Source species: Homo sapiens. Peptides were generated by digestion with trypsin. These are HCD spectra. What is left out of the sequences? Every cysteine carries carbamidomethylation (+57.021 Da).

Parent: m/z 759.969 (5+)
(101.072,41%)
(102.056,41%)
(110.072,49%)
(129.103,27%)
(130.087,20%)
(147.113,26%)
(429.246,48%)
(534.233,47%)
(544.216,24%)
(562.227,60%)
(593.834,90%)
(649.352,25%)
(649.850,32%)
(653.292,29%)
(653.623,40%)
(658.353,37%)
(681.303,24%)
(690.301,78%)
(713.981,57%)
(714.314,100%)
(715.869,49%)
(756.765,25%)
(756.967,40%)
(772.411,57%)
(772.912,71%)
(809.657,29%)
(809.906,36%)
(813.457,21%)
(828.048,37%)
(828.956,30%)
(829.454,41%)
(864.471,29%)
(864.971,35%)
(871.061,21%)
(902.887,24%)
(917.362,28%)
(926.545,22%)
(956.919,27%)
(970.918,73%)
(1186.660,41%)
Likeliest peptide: [Gln->pyro-Glu]-QPESHPEETEEELREHQALLDEPYLDRLPGQK
ID confidence: fairly confident
Modified residues: cyclisation to pyroglutamate on the N-terminus
Calculated monoisotopic mass: 3794.8024 Da
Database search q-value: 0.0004
Source protein: Histone deacetylase 4 (HDAC4, P56524)
Residues: 517-548
Taxon: Homo sapiens
Residues whose order the peaks leave open: Q1-H5, P6-E8, T9-H16, P23-Y24, D26-L28, P29-Q31
Marked peaks: 714.314 b18³⁺ M+1, 593.834 y10²⁺, 690.301 b17³⁺, 970.918 b16²⁺, 772.912 y13²⁺ M+1, 562.227 b5, 713.981 b18³⁺, 772.411 y13²⁺, 715.869 y12²⁺, 110.072 H immonium, 429.246 y4, 534.233 a5, 101.072 Q immonium, 1186.660 y10, 102.056 E immonium, 829.454 y14²⁺ M+1, 658.353 y11²⁺, 864.971 y15²⁺ M+1, 649.850 y11-H2O²⁺ M+1, 828.956 y14²⁺, 864.471 y15²⁺, 917.362 b8, 129.103 y1-H2O, 147.113 y1, 649.352 y11-H2O²⁺, 544.216 b5-H2O, 926.545 y8, 813.457 y7, 130.087 y1-NH3